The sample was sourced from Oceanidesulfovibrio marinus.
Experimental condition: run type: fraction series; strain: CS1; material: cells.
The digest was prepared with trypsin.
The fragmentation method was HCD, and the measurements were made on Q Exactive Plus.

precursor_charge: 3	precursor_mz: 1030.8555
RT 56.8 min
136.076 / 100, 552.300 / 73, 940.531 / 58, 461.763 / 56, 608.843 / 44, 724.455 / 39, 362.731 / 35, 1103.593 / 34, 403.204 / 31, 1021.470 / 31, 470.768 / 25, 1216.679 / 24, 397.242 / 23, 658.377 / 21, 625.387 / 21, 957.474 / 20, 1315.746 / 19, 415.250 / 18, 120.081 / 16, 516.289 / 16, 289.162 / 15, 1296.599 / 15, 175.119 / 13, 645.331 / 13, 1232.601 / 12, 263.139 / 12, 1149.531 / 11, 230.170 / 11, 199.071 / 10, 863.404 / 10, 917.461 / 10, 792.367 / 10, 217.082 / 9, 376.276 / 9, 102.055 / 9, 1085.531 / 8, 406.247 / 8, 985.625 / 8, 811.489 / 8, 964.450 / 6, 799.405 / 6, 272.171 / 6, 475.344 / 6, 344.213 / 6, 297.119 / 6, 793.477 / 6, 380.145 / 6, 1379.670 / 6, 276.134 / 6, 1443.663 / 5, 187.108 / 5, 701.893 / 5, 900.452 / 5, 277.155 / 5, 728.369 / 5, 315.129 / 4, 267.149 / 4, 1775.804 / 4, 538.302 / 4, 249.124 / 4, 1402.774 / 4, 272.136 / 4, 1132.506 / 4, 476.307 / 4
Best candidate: (+229.16)-NAPLVSEYLVSGSTFFQGTAM(+15.99)ELNNR (0.99)
Modifications: a TMT 6/10/11-plex tag on the N-terminus and oxidation on M21
Elemental formula: C133[13C]4H213N34[15N]O44S
Precursor error: +3.7 ppm
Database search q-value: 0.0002
Observed mass: 3089.545 Da
Marked peaks: immonium E = 102.055 | immonium F = 120.081 | immonium Y = 136.076 | y(1) = 175.119 | int VS = 187.108 | int SE-H2O = 199.071 | int SE = 217.082 | cleaved tag = 230.170 | int TF = 249.124 | y(2)-NH3 = 272.136 | int FQ = 276.134 | int YL = 277.155 | y(2) = 289.162 | b(1) = 344.213 | int SEY = 380.145 | b(2)-H2O = 397.242 | y(3) = 403.204 | b(2) = 415.250 | y(4) = 516.289 | b(4) = 625.387 | y(5) = 645.331 | b(5) = 724.455 | y(6)-CH4SO = 728.369 | y(6) = 792.367 | b(6)-H2O = 793.477 | y(7)-CH4SO = 799.405 | b(6) = 811.489 | y(7) = 863.404 | y(8)-CH4SO = 900.452 | b(7) = 940.531 | y(9)-CH4SO = 957.474 | y(8) = 964.450 | y(9) = 1021.470 | y(10)-CH4SO = 1085.531 | b(8) = 1103.593 | y(10)-NH3 = 1132.506 | y(10) = 1149.531 | b(9) = 1216.679 | y(11)-CH4SO = 1232.601 | y(11) = 1296.599 | b(10) = 1315.746 | y(12)-CH4SO = 1379.670 | b(11) = 1402.774 | y(12) = 1443.663 | y(16) = 1775.804